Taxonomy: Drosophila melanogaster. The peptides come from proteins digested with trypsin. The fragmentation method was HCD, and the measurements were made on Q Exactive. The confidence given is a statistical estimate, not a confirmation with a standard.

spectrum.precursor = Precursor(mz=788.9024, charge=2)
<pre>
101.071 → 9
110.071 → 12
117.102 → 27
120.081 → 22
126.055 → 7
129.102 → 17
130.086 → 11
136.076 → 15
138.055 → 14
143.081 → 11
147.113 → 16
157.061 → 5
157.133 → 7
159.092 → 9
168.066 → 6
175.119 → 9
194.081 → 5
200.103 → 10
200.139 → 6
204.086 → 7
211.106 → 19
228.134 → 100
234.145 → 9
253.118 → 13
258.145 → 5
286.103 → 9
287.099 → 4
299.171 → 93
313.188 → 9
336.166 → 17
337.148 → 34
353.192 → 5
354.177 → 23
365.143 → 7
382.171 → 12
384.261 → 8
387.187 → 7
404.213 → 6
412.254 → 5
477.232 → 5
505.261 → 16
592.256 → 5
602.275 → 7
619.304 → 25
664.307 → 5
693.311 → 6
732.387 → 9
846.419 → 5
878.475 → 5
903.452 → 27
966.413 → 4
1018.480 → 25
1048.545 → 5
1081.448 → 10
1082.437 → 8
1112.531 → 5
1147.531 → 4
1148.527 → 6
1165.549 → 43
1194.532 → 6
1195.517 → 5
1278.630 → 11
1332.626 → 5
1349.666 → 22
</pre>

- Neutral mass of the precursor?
  From (m/z − 1.00728) × 2 we get 1575.790 Da.

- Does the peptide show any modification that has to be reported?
  No reportable modification.

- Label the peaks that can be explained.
  147.113 y1, 404.213 y3, 505.261 y4, 619.304 y5, 732.387 y6, 903.452 y8, 1018.480 y9, 1165.549 y10, 1278.630 y11, 1349.666 y12, 228.134 b2, 299.171 b3, 412.254 b4, 129.102 y1-H2O, 130.086 y1-NH3, 258.145 y2-H2O, 387.187 y3-NH3, 602.275 y5-NH3, 1147.531 y10-H2O, 1148.527 y10-NH3, 211.106 b2-NH3, 200.139 a2, 384.261 a4, 200.103 int QA, 287.099 int DGN, 313.188 int QAI, 101.071 Q immonium, 120.081 F immonium

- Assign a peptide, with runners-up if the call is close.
  VQAIFDGNINTQEK (prob. 99%)